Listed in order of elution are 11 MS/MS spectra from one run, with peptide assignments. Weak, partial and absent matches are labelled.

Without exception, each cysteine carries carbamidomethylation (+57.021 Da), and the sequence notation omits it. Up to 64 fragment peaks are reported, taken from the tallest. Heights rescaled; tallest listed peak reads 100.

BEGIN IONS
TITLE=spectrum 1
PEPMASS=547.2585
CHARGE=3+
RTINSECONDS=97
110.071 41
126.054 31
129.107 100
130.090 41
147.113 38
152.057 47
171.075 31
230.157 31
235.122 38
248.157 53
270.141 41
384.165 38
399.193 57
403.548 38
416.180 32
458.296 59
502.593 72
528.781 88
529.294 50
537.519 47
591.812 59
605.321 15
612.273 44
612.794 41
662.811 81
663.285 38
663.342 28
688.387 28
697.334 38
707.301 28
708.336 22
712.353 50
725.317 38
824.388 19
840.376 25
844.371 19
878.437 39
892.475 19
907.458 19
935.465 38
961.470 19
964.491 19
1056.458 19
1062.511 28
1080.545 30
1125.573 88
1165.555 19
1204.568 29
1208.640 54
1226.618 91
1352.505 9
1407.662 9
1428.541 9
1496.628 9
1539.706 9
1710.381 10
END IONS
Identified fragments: y1 +K (147.11), y2 +T (248.16), y4 +PL (458.30), y6 +ET (688.39), y9++ +PDR (528.78), y11++ +TS(ph) (662.81), y12++ +V (712.35), y10-H3PO4 (1125.57), y11-H3PO4 (1226.62), b4-H2O (399.19)
Rank 1: ESVTS(ph)PDRETPLTK (confidence 75%); else ESVT(ph)SPDRETPLTK (confidence 20%)

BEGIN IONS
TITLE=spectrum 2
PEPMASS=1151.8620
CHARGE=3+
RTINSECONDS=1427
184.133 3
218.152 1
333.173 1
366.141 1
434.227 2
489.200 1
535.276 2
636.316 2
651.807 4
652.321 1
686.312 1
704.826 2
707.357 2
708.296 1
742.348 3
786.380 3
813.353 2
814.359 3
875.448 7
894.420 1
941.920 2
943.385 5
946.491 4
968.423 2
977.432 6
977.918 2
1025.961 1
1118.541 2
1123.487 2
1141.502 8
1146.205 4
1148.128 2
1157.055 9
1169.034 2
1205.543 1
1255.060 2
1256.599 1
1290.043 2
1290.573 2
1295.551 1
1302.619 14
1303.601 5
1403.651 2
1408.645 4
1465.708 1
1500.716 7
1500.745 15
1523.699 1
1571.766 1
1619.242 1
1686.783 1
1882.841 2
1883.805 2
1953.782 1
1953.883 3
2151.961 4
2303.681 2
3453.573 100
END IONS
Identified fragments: y2 +AK (218.15), y3 +D (333.17), y4 +T (434.23), y5 +T (535.28), y6 +T (636.32), y7 +A (707.36), y9 +PA (875.45), y10 +A (946.49), y12 +GD (1118.54), y13 +S (1205.54), y14 +P (1302.62), y14++ (651.81), y15 +T (1403.65), y16 +P (1500.72), y17 +A (1571.77), y17++ (786.38), y18 +D (1686.78), y19++ +T (894.42), y26++ (1157.06), b8 (814.36), b9 +E (943.39), b11 +PT (1141.50), b13 +PG (1295.55), b14 +L (1408.65), b14++ (704.83), b20 (1882.84), b20++ (941.92), b21 +A (1953.88), b21++ (977.43), b22++ +P (1025.96), b23 +T (2151.96), b28++ (1290.04), y16-NH3++ (742.35), b11-H2O (1123.49), b21-H2O++ (968.42), p-NH3+++ (1146.21), p (3453.57)
Rank 1: AYGAEGHQEPTPGLGGGSTDAPTPSGDAPAATTTDAK (confidence 99%)

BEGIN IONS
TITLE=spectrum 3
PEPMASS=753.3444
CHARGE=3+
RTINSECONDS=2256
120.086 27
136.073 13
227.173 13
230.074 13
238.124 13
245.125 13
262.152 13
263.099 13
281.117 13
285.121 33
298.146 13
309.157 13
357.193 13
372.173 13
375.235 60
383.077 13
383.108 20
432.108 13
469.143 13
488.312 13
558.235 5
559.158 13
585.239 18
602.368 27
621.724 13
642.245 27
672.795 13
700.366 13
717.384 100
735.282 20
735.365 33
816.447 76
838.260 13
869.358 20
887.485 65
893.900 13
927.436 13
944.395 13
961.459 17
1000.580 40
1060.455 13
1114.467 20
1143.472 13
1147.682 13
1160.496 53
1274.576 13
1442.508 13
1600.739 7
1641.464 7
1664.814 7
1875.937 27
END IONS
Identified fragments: y2 +SR (262.15), y3 +L (375.24), y4 +L (488.31), y5 +N (602.37), y6 +D (717.38), y7 +V (816.45), y8 +A (887.49), y9 +L (1000.58), y17 (1875.94), y2-NH3 (245.13), y6-NH3 (700.37), y15-NH3 (1664.81), b4-H3PO4 (285.12), b9-H3PO4 (869.36), LL internal (227.17), PPN internal (309.16)
Rank 1: SGS(ph)APPNM(ox)EGSFLAVDNLLSR (confidence 55%); else S(ph)GSAPPNM(ox)EGSFLAVDNLLSR (confidence 30%); else SGSAPPNM(ox)EGS(ph)FLAVDNLLSR (confidence 10%)

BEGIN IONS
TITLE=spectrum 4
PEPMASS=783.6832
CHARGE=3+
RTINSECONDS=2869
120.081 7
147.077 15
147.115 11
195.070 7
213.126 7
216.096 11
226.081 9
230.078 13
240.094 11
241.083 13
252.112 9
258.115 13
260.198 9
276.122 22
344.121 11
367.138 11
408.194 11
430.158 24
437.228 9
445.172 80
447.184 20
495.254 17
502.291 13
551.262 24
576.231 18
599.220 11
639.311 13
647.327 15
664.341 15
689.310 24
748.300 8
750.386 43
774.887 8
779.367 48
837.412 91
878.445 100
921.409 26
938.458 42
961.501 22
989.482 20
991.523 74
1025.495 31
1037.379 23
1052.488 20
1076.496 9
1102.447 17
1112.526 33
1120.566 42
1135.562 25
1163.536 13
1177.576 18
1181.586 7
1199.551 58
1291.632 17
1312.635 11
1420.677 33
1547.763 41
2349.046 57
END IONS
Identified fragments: y1 +K (147.12), y2 +L (260.20), y4 +QN (502.29), y6 +TM(ox) (750.39), y7 +S (837.41), y8 +T (938.46), y9 +S (1025.50), y10 +S (1112.53), y11 +S (1199.55), y12 +I (1312.64), b2 +DN (230.08), b3 +N (344.12), b4 +T (445.17), b9 (1037.38), y9-CH4SO (961.50), y11-CH4SO (1135.56), b10-H3PO4 (1052.49), SST internal (276.12)
Rank 1: DNNTPS(ph)QSIISSSTSTM(ox)QNLK (confidence 60%); else DNNTPSQS(ph)IISSSTSTM(ox)QNLK (confidence 35%); else DNNT(ph)PSQSIISSSTSTM(ox)QNLK (confidence 5%)

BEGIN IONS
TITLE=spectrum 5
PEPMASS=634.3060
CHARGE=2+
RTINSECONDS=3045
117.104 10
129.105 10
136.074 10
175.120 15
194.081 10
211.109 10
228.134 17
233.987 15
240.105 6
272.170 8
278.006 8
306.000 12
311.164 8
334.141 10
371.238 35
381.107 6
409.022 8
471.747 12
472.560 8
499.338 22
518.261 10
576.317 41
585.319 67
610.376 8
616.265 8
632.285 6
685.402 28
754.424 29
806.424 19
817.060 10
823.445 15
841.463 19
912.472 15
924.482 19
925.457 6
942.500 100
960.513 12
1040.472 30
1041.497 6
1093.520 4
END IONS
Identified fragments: y1 +R (175.12), y3 +PV (371.24), y4 +K (499.34), y6 +GE (685.40), y9 +TSS(ph) (1040.47), b2 +VQ (228.13), y5-H2O (610.38), y7-H3PO4 (754.42), y8-H3PO4 (841.46), y9-H3PO4 (942.50), y9-H3PO4++ (471.75), b2-NH3 (211.11), p-H3PO4++ (585.32)
Rank 1: VQTSS(ph)GEKPVR (confidence 95%)

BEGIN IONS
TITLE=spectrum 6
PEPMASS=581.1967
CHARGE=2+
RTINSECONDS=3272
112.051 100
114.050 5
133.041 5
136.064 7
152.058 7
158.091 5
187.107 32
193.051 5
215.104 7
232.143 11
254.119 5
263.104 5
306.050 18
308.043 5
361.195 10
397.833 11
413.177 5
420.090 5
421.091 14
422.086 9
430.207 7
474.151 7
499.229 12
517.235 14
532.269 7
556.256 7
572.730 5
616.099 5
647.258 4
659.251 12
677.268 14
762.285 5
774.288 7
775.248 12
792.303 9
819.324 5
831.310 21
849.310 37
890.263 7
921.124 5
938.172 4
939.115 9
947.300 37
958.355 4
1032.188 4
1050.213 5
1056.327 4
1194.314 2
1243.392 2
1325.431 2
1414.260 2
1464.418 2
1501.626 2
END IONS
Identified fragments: y2 +GR (232.14), y6 (775.25), y7 +D (890.26), y8 +G (947.30), y8++ (474.15), b2 +DV (215.10), y1-NH3 (158.09), y4-H3PO4 (430.21), y5-H3PO4 (517.24), y6-H3PO4 (677.27), y7-H3PO4 (792.30), y8-H3PO4 (849.31), b3-H2O (254.12), a2 (187.11)
Rank 1: DVGDCSS(ph)EGR (confidence 90%); else DVGDCS(ph)SEGR (confidence 5%)

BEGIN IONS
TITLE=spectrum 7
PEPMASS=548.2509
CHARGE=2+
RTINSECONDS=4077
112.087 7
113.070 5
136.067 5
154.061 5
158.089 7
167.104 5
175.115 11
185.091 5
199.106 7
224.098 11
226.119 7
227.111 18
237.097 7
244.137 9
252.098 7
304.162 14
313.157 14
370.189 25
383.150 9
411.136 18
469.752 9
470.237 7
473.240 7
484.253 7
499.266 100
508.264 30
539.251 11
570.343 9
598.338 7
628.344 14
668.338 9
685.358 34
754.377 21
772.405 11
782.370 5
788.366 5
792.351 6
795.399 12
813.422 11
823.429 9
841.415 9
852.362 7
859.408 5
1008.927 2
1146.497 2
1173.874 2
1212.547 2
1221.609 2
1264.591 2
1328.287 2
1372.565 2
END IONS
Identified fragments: y2 +ER (304.16), y5 +PLN (628.34), y6 +G (685.36), y7 +S(ph) (852.36), b2 +SR (244.14), b3 +S(ph) (411.14), b7 (792.35), y6-NH3 (668.34), y7-H3PO4 (754.38), b2-NH3 (227.11), b3-H3PO4 (313.16), b4-H3PO4 (370.19), a3 (383.15), p-H3PO4++ (499.27), p-H2O++ (539.25), imm(R-NH3) (112.09)
Rank 1: SRS(ph)GPLNER (confidence 99%)

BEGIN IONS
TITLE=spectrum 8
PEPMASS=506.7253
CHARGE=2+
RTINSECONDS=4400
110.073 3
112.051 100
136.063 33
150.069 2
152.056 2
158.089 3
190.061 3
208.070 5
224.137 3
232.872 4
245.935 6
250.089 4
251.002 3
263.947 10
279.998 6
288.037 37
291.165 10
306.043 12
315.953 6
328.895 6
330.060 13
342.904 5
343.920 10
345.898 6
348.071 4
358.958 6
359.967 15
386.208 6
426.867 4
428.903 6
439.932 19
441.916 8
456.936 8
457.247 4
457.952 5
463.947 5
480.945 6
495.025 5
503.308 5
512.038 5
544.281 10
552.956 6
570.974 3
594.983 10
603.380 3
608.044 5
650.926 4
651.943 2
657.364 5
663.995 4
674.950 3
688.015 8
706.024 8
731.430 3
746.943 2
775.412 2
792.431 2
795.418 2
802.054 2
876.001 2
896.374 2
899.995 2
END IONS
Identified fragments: y4 (386.21), y5 +A (457.25), y6 +S (544.28), y7 +I (657.36)
Rank 1: TS(ph)SISAGPGR (confidence 35%); else TSS(ph)ISAGPGR (confidence 30%); else T(ph)SSISAGPGR (confidence 20%)

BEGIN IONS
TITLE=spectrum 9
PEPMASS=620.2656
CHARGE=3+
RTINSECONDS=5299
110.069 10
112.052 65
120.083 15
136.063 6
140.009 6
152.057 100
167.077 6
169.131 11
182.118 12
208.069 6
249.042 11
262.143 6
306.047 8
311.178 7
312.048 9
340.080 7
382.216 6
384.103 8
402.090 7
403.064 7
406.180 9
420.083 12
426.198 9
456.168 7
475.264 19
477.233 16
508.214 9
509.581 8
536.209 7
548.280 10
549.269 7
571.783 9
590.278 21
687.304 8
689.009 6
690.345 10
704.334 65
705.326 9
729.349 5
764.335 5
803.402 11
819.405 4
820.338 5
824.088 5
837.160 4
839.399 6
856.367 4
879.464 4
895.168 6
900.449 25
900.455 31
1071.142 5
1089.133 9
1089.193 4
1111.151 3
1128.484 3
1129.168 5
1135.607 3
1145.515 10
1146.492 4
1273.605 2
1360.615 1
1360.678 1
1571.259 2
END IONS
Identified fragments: y2 +DK (262.14), y4 +TN (477.23), y7 +AAA (690.35), y11 (1145.52), y12 +K (1273.61), y14++ +PS (729.35), y16++ +SS(ph) (856.37), b7++ (406.18), y11-NH3 (1128.48), b3-H2O (384.10), imm(F) (120.08)
Rank 1: FSS(ph)PSKPNDEAAATNDK (confidence 70%); else FS(ph)SPSKPNDEAAATNDK (confidence 20%)

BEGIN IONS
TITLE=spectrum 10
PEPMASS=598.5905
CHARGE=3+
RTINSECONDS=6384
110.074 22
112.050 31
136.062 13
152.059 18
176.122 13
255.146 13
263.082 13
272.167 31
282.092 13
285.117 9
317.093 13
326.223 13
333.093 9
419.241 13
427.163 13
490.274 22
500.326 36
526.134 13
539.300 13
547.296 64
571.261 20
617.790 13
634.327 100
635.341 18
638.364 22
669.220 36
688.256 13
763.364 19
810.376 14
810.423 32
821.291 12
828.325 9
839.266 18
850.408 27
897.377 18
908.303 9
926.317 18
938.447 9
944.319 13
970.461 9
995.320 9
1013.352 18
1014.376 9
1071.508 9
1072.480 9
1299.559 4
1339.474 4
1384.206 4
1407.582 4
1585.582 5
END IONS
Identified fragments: y2 +PR (272.17), y3 +F (419.24), y4 +A (490.27), y5 +G (547.30), y6 +S (634.33), y7 +E (763.36), y8 +S (850.41), b5 (669.22), b8 +STS (944.32), b13++ (688.26), y2-NH3 (255.15), b8-H2O (926.32), b9-H2O (1013.35)
Rank 1: RSS(ph)EESTSSESGAFPR (confidence 45%); else RS(ph)SEESTSSESGAFPR (confidence 40%); else something else (confidence 15%)

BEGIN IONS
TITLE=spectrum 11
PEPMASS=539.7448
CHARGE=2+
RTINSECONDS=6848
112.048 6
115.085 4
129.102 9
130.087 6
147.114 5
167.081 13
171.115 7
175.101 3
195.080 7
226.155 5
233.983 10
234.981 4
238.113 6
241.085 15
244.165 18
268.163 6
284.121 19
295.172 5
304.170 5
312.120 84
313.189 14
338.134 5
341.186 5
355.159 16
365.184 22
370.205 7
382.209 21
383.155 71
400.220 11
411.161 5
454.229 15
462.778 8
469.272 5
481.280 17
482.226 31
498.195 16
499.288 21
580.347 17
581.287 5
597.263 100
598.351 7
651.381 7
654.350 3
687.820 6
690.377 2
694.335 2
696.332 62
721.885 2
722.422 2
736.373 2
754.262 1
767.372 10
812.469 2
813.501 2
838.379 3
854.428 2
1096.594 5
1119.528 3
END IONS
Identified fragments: y1 +K (147.11), y2 +P (244.17), y3 +S(ph) (411.16), y4 +S (498.20), y5 +V (597.26), y6 +V (696.33), y7 +A (767.37), b2 +(pyro)-QE (241.09), b3 +A (312.12), b4 +A (383.16), b5 +V (482.23), b6 +V (581.29), y1-H2O (129.10), y1-NH3 (130.09), y2-H2O (226.16), y3-H3PO4 (313.19), y4-H3PO4 (400.22), y5-H3PO4 (499.29), y6-H3PO4 (598.35), a3 (284.12), a4 (355.16), a5 (454.23)
Rank 1: (pyro)-QEAAVVSS(ph)PK (confidence 99%)

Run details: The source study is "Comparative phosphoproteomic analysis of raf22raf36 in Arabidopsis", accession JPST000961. Species of origin: Arabidopsis thaliana. Digested with trypsin. The data come from TripleTOF 5600.